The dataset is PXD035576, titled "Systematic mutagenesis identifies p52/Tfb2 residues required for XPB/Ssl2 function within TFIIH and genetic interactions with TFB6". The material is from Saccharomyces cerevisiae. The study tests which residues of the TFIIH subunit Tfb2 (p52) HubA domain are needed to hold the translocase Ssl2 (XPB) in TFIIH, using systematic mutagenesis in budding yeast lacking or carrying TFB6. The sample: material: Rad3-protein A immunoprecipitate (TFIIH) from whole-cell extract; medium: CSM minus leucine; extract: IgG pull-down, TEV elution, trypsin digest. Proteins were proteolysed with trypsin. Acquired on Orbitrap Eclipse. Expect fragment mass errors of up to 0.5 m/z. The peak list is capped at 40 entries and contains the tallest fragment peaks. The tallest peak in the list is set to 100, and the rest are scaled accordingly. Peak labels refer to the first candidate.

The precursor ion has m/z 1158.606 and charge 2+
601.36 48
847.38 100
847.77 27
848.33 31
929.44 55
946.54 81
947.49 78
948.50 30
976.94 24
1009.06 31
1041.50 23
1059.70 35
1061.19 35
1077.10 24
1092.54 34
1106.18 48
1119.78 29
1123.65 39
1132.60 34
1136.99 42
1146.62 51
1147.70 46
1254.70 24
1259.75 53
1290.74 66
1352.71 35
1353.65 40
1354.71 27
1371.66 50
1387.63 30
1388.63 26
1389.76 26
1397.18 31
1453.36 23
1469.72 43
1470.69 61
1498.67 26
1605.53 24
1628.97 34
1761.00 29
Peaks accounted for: {"601.36": "y5+", "847.38": "y7+", "929.44": "b8+", "946.54": "y8+", "1041.50": "y9-H2O+", "1059.70": "y9+", "1146.62": "y10+", "1147.70": "y10+ 13C", "1259.75": "y11+", "1352.71": "b12-H2O+", "1353.65": "b12-NH3+", "1354.71": "b12-NH3+ 13C", "1387.63": "y12+", "1388.63": "y12+ 13C", "1469.72": "b13+", "1628.97": "y14+"}
Shortlist: {"VSNQQMLQQLSLVMDNLINK": "strong, 90%"}
Bonds covered: 8 of 19 | Protein match: General transcription and DNA repair factor IIH subunit TFB1 (TFB1, P32776) | Location: 464-483 | Species: Saccharomyces cerevisiae | Measured neutral mass: 2315.197 Da | Residues whose order the peaks leave open: V1-M6, L7-Q8, M14-D15, N16-K20